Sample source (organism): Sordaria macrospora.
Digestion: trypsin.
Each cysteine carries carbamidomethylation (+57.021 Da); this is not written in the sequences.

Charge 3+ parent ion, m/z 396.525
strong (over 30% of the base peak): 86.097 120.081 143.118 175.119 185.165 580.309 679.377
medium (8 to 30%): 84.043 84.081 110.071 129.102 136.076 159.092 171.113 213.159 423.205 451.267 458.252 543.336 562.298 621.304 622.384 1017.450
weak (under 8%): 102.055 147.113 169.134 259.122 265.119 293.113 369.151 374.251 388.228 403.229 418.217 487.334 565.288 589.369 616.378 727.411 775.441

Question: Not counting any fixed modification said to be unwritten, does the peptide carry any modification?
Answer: No modification to report.

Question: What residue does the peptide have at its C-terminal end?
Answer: Arginine (R)

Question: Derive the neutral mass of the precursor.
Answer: 1186.553 Da; that is (m/z − 1.00728) times 3.

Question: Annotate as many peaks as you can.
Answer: 175.119 -> y1 | 458.252 -> y3 | 423.205 -> y6(2+) | 1017.450 -> y8 | 171.113 -> b2 | 143.118 -> a2 | 86.097 -> imm L/I | 110.071 -> imm H | 136.076 -> imm Y | 159.092 -> imm W

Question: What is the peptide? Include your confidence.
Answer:
1) GLGDSHYWPR - high

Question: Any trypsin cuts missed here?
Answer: Count: 0.

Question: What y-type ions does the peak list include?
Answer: y1, y3, y6 and y8.